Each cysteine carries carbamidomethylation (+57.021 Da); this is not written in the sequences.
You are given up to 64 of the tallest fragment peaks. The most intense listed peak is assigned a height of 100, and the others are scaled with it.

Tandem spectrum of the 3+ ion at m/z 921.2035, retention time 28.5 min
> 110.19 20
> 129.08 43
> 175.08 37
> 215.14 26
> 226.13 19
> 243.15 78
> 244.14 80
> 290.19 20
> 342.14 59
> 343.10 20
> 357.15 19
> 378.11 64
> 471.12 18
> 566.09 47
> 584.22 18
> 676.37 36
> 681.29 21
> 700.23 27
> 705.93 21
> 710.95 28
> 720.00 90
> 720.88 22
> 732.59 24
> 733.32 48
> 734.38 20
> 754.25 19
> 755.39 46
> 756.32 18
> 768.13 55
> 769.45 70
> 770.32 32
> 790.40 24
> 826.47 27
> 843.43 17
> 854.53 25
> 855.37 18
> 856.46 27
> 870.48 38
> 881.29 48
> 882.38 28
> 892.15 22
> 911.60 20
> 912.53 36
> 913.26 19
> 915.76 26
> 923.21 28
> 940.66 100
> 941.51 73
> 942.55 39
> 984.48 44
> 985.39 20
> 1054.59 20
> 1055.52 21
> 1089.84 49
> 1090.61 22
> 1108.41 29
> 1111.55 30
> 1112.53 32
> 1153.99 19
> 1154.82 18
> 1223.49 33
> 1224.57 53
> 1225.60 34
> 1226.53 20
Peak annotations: {"y2 +PK": 244.14, "y3 +L": 357.15, "y6 +SQQ": 700.23, "y8 +GL": 870.48, "y9 +A": 941.51, "y10 +L": 1054.59, "y11 +G": 1111.55, "y12 +L": 1224.57, "y16²⁺": 843.43, "y17²⁺ +P": 892.15, "y18²⁺ +P": 940.66, "y21²⁺ +GIK": 1089.84, "y22²⁺ +E": 1153.99, "b2 +EL": 243.15, "b3 +V": 342.14, "b5 +IE": 584.22, "b13²⁺": 720.00, "b14²⁺ +V": 769.45, "b15²⁺ +L": 826.47, "y1-H2O": 129.08, "b13-H2O²⁺": 710.95, "a2": 215.14, "y2-H2O or b2-NH3": 226.13, "b16²⁺ or a8": 854.53, "H immonium": 110.19, "y9 iso1": 942.55, "y12 iso1": 1225.60}
Ranked matches:
  ELVIEGIKPPPQHVLGLAGLSQQLPK	very strong
Modifications: none
Precursor mass error: -0.5 ppm
Intensity explained: 51%
Cleavages seen: 16 of 25
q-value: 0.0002
Neutral mass: 2760.589 Da

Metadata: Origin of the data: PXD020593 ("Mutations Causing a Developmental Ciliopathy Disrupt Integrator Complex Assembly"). The study's record names Drosophila melanogaster and Homo sapiens. enzyme=trypsin. Mass spectrometer used: Orbitrap Fusion. Expect fragment mass errors of up to 0.5 m/z.